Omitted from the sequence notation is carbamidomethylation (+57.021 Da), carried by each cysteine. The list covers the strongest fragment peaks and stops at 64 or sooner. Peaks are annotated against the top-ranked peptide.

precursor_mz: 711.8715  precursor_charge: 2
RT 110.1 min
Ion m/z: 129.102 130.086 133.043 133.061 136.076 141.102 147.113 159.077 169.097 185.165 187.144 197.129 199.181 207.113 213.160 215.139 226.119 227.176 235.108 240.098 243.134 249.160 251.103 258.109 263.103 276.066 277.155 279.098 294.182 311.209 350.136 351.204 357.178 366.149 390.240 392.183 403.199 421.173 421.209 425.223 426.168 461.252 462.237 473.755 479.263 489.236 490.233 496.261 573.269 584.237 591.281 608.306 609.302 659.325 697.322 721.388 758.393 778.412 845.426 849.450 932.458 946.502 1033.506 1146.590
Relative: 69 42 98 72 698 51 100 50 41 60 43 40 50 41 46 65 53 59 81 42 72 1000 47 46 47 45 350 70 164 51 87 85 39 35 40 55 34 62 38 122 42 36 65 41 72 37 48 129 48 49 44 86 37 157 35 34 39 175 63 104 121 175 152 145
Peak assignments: 147.11 is y(1) +K; 294.18 is y(2) +F; 425.22 is y(3) +M; 496.26 is y(4) +A; 659.33 is y(5) +Y; 758.39 is y(6) +V; 845.43 is y(7) +S; 932.46 is y(8) +S; 1033.51 is y(9) +T; 1146.59 is y(10) +L; 277.16 is b(2) +YI; 390.24 is b(3) +L; 129.10 is y(1)-H2O; 130.09 is y(1)-NH3; 249.16 is a(2); 187.14 is internal-LT-CO; 197.13 is internal-LT-H2O; 199.18 is internal-IL-CO; 207.11 is internal-YA-CO; 215.14 is internal-LT; 227.18 is internal-IL; 235.11 is internal-YA; 366.15 is internal-YAM; 421.21 is internal-SVYA; 136.08 is imm. Y
Candidate: YILTSSVYAMFK, 99%
PTMs: none
Chemical formula: C68H103N13O18S
Monoisotopic mass: 1421.7265 Da
Backbone bonds with an ion: 10 of 11
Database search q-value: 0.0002
Species: Fusobacterium nucleatum
Apparently also in the isolation window: ASFDYILVDCPAGIEQGFK, 3+, precursor 710.68. Ions: 159.08 is b(2); 351.20 is y(3); 421.17 is b(4); 479.26 is y(4); 584.24 is b(5); 608.31 is y(5); 697.32 is b(6); 721.39 is y(6); 778.41 is y(7); 849.45 is y(8); 946.50 is y(9)

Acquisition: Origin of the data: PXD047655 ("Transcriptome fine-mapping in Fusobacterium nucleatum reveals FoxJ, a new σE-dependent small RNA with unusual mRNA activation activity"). Species: Fusobacterium nucleatum subsp. nucleatum ATCC 23726. Peptides were produced with trypsin as the protease. Fragmentation: HCD; instrument: Orbitrap Fusion.